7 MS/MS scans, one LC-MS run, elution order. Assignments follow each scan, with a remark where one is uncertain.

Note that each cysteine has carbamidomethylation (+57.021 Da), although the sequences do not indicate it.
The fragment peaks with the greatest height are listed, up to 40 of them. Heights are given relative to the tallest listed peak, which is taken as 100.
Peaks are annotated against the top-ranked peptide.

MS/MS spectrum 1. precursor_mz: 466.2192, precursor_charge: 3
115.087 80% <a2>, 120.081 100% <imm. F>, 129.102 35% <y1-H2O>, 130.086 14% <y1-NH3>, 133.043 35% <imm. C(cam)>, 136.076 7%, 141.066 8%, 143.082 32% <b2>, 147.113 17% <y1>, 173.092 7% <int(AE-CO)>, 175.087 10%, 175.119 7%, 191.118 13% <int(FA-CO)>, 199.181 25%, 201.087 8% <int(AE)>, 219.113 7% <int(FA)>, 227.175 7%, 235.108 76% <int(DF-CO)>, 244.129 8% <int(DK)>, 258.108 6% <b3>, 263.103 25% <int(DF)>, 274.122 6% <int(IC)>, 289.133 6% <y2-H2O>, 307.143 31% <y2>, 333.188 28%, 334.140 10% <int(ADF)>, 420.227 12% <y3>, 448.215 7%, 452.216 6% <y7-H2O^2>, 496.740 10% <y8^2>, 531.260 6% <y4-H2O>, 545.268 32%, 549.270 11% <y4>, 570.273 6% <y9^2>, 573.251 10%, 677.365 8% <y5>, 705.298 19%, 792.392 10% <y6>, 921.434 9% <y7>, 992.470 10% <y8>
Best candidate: AADFAEDKEICK
Reliability: 99%
Matched intensity: 79% | Residues the ladder does not order: none

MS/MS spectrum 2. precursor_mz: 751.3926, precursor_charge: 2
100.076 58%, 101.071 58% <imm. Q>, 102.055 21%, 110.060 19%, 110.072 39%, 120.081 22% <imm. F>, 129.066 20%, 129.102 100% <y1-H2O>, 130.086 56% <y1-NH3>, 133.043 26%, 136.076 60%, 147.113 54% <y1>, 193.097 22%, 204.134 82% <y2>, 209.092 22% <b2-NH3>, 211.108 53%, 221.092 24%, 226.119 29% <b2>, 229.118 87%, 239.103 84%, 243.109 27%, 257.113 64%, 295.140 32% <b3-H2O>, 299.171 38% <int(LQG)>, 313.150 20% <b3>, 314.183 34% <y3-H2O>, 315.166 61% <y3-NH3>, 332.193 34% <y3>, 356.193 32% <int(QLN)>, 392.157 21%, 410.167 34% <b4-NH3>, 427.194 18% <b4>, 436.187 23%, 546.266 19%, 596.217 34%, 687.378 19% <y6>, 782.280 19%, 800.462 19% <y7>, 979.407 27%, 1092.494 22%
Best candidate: KN[Ammonia-loss]SNFQLNQLQGK
Reliability: 70%

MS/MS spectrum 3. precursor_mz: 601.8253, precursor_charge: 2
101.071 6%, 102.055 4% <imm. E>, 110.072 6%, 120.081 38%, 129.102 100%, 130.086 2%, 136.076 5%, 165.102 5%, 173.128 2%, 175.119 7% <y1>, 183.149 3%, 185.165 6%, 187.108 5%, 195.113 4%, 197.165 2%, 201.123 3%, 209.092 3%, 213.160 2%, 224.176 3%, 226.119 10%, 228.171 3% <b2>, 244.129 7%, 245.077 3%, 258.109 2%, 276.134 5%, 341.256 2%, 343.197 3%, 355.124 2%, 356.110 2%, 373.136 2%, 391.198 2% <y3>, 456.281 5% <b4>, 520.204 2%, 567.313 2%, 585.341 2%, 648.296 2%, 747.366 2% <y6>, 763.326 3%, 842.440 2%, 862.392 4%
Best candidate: KVEVLENTN[Deamidated]R
Reliability: 30%

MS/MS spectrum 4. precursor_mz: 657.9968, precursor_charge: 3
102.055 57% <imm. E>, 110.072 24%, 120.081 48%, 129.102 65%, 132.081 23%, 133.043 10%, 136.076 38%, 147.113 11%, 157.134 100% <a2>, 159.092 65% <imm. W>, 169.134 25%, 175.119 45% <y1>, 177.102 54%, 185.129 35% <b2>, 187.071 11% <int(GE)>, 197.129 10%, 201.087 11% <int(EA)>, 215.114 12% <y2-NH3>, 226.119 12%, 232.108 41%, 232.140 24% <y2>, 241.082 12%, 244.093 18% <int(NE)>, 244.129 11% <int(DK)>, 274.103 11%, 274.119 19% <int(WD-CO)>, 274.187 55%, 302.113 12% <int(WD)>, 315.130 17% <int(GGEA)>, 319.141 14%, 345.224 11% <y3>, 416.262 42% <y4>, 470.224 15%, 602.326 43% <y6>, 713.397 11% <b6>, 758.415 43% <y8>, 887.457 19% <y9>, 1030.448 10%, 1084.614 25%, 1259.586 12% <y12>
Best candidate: ALWDKVNEEEVGGEALGR
Reliability: 99%
Matched intensity: 55% | Residues the ladder does not order: A1-L2, W3-V6, N7-E9, V11-G12, G13-E14

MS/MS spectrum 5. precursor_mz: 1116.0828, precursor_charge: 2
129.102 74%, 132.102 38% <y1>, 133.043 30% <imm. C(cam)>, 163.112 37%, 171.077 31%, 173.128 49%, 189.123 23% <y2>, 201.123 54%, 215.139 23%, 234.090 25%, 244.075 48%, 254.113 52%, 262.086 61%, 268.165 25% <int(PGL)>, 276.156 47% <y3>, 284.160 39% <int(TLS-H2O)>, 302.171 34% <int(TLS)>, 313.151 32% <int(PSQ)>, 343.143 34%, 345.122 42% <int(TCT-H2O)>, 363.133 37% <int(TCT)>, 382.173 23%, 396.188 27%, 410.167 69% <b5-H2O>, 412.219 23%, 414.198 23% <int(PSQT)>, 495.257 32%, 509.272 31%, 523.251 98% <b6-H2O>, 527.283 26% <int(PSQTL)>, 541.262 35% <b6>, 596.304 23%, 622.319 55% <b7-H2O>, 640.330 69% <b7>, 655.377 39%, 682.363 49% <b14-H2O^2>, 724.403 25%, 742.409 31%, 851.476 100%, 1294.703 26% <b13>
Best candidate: ESGPGLVKPSQTLSLTCTVSGL
Reliability: 90%
Matched intensity: 49% | Residues the ladder does not order: E1-L6, K8-L13, S14-V19

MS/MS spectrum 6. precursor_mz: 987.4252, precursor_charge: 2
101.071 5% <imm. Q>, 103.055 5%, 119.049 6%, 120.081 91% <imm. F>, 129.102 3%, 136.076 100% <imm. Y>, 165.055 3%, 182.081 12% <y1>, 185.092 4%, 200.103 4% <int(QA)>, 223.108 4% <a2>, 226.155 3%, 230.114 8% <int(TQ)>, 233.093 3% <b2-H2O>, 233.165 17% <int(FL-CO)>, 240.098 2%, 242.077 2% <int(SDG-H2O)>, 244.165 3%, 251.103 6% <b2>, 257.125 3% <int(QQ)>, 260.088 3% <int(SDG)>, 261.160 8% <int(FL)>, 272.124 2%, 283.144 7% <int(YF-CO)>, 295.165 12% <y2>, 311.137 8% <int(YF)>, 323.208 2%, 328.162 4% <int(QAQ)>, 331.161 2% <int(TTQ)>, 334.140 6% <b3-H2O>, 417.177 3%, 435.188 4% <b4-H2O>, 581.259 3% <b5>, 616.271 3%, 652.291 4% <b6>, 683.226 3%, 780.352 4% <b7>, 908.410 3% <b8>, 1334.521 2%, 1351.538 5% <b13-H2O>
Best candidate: YSTTQAQQDSDGSYFLY
Reliability: 90%
Matched intensity: 88% | Residues the ladder does not order: Y1-S2, T3-Q5, D9-F15

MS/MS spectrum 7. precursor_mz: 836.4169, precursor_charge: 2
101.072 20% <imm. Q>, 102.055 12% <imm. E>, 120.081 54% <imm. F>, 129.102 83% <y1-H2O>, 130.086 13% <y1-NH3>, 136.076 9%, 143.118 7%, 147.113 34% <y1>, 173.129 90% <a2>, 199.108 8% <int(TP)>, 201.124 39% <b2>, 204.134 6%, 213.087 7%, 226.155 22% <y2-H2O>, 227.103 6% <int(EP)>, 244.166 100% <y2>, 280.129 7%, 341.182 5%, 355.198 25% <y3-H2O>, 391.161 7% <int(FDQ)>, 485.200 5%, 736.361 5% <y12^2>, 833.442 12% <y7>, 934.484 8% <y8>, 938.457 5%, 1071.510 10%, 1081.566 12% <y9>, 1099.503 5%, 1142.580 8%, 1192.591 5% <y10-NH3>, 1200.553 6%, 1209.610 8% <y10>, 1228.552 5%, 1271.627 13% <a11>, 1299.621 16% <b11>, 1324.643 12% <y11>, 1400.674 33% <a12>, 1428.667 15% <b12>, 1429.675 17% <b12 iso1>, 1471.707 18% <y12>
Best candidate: TVFDQFTPLVEEPK + a sodium ion in place of a proton (+21.982 Da) (site open)
Reliability: 90%

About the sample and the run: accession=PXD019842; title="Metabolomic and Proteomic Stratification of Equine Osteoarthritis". The sample analysed here came from Equus caballus. Recorded for this sample: material: synovial fluid; extract: native (no depletion). Proteins were subjected to digestion with trypsin. Measurements were performed with Q Exactive as the instrument.